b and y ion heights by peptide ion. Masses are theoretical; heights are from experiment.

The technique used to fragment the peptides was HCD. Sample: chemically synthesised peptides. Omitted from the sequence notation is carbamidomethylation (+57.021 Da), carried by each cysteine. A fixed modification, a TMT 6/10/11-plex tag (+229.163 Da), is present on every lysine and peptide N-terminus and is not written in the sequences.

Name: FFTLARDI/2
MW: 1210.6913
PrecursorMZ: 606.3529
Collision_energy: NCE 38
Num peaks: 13
132.102 15 y1+
247.129 33 y2+
377.239 67 b1+
403.230 8 y3+
474.267 17 y4+
483.292 58 b6++
524.307 38 b2+
540.806 75 b7++
587.351 11 y5+
625.355 100 b3+
738.439 95 b4+
809.476 48 b5+
835.467 58 y7+

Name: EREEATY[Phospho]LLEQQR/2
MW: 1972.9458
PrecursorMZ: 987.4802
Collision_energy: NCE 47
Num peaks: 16
175.119 100 y1+
303.178 24 y2+
359.213 37 b1+
431.236 40 y3+
473.246 17 b6++
515.314 25 b2+
560.279 17 y4+
594.760 24 b7++
644.357 8 b3+
651.302 9 b8++
673.363 8 y5+
773.399 21 b4+
786.447 5 y6+
844.436 4 b5+
945.484 8 b6+
1029.476 3 y7+

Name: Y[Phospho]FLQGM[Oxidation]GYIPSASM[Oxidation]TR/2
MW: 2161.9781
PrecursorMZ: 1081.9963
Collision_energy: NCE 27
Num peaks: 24
175.119 15 y1+
276.167 5 y2+
423.202 3 y3+
473.200 22 b1+
510.234 9 y4+
581.271 6 y5+
620.268 15 b2+
668.303 3 y6+
733.352 18 b3+
765.356 100 y7+
861.411 30 b4+
878.440 15 y8+
918.432 7 b5+
1041.503 64 y9+
1065.468 9 b6+
1098.525 9 y10+
1122.489 4 b7+
1245.560 2 y11+
1285.553 14 b8+
1302.582 12 y12+
1398.637 46 b9+
1430.640 5 y13+
1543.724 3 y14+
1690.793 3 y15+

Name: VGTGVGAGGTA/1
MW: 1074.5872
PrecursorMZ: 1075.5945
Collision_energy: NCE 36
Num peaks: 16
191.103 3 y2+
329.239 61 b1+
376.183 2 y5+
386.260 40 b2+
433.204 4 y6+
487.308 42 b3+
532.273 1 y7+
544.329 100 b4+
589.294 1 y8+
643.398 50 b5+
700.419 59 b6+
747.363 2 y10+
771.456 25 b7+
828.478 15 b8+
885.499 12 b9+
986.547 6 b10+

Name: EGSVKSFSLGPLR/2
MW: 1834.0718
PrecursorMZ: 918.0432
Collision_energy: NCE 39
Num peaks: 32
175.119 100 y1+
288.203 5 y2+
359.213 57 b1+
385.256 17 y3+
416.234 22 b2+
442.277 37 y4+
503.266 41 b3+
523.816 8 b6++
555.361 17 y5+
597.350 12 b7++
602.335 20 b4+
617.379 6 y9++
640.866 33 b8++
642.393 15 y6+
666.914 4 y10++
697.408 13 b9++
710.430 2 y11++
725.919 31 b10++
738.940 23 y12++
789.462 12 y7+
830.987 11 b12++
876.494 18 y8+
959.593 11 b5+
1046.625 6 b6+
1193.693 6 b7+
1233.752 7 y9+
1280.725 7 b8+
1332.820 3 y10+
1393.809 3 b9+
1450.831 5 b10+
1476.874 13 y12+
1660.967 10 b12+

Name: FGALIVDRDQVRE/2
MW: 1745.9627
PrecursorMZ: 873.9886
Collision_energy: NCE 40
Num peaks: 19
148.060 5 y1+
304.162 10 y2+
377.239 39 b1+
401.712 12 y6++
403.230 8 y3+
434.260 38 b2+
505.297 86 b3+
531.289 94 y4+
608.848 9 b9++
618.381 100 b4+
646.315 26 y5+
722.411 12 b11++
731.465 67 b5+
800.462 38 b12++
802.417 22 y6+
830.534 29 b6+
945.561 53 b7+
1101.662 6 b8+
1216.689 18 b9+

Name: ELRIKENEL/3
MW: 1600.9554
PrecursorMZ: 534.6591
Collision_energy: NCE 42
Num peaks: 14
132.102 27 y1+
261.145 3 y2+
314.703 35 b3++
359.213 100 b1+
371.245 3 b4++
375.187 3 y3+
472.297 42 b2+
565.840 42 y7++
614.395 9 b6++
622.382 74 y8++
628.398 6 b3+
741.482 19 b4+
861.488 14 y5+
974.572 9 y6+

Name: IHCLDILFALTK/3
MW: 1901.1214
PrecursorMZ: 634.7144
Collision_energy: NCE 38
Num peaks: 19
320.676 10 b3++
343.254 3 b1+
376.276 20 y1+
377.218 5 b4++
434.731 100 b5++
477.323 19 y2+
480.313 6 b2+
491.273 32 b6++
547.815 11 b7++
590.407 18 y3+
621.349 2 b8++
640.344 3 b3+
661.445 16 y4+
753.428 2 b4+
808.513 13 y5+
868.455 14 b5+
921.597 2 y6+
981.539 6 b6+
1094.623 3 b7+

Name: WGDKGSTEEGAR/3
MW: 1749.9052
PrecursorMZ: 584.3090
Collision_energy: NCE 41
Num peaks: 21
175.119 100 y1+
246.156 6 y2+
303.178 50 y3+
416.250 13 b1+
432.220 30 y4+
473.271 9 b2+
501.792 8 b5++
545.308 12 b6++
561.263 6 y5+
582.315 44 y9++
588.298 43 b3+
595.832 15 b7++
639.828 4 y10++
660.353 30 b8++
662.310 5 y6+
668.339 26 y11++
724.875 18 b9++
749.342 5 y7+
753.385 23 b10++
806.364 15 y8+
1335.670 3 y11+

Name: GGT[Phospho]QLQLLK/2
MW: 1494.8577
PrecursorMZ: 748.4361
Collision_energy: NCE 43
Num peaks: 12
287.192 22 b1+
344.213 25 b2+
376.276 100 y1+
489.360 55 y2+
525.227 3 b3+
602.444 39 y3+
653.286 2 b4+
730.502 21 y4+
766.370 2 b5+
843.586 14 y5+
894.428 3 b6+
971.645 6 y6+